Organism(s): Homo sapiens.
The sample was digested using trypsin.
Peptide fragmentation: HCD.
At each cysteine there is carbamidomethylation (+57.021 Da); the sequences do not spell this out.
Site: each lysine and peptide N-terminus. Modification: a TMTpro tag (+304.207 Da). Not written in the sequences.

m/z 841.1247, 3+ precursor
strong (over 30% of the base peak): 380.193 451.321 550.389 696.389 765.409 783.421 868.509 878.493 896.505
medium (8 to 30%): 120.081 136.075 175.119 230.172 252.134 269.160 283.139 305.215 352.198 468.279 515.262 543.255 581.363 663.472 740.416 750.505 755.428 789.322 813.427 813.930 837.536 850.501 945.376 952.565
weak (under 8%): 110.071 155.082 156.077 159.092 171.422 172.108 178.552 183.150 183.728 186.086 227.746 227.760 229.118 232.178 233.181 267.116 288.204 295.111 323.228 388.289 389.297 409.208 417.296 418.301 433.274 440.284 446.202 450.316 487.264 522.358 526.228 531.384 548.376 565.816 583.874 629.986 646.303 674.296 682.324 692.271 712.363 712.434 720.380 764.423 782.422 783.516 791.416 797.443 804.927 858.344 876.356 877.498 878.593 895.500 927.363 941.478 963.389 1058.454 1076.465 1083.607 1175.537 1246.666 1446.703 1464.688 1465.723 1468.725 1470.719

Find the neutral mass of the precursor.
2520.352 Da, found by subtracting 1.00728 from the m/z and multiplying the difference by 3.

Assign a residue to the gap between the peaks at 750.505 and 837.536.
The step is 87.031; serine (S) has residue mass 87.032 and matches it.

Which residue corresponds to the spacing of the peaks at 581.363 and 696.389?
Delta = 115.026; match: aspartate (D) (residue mass 115.027).

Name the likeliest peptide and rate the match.
YLDSIPPGQYMDSSLVK, 0.99

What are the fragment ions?
y1 = 451.32, y2 = 550.39, y3 = 663.47, y4 = 750.51, y5 = 837.54, y6 = 952.57, y7 = 1083.61, y8 = 1246.67, y12 2+ = 813.43, b1 = 468.28, b2 = 581.36, b3 = 696.39, b4 = 783.42, b5 = 896.51, b4-H2O = 765.41, b5-H2O = 878.49, a1 = 440.28, a4 = 755.43, a5 = 868.51, PG internal = 155.08, GQ internal = 186.09, LD internal = 229.12, PPG internal = 252.13, YM-CO internal = 267.12, PGQ internal = 283.14, YM internal = 295.11, PPGQ internal = 380.19, PGQY internal = 446.20, PPGQY internal = 543.26, PPGQYM internal = 674.30, PGQYMD internal = 692.27, imm(Y) = 136.08, intact tag = 305.22, y12 2+ M+1 = 813.93

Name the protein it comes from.
Cyclin-dependent kinase 1 (CDK1, P06493), residues 90 to 106.

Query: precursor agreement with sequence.
That is an error of +3.6 ppm, since the calculated m/z is 841.1216.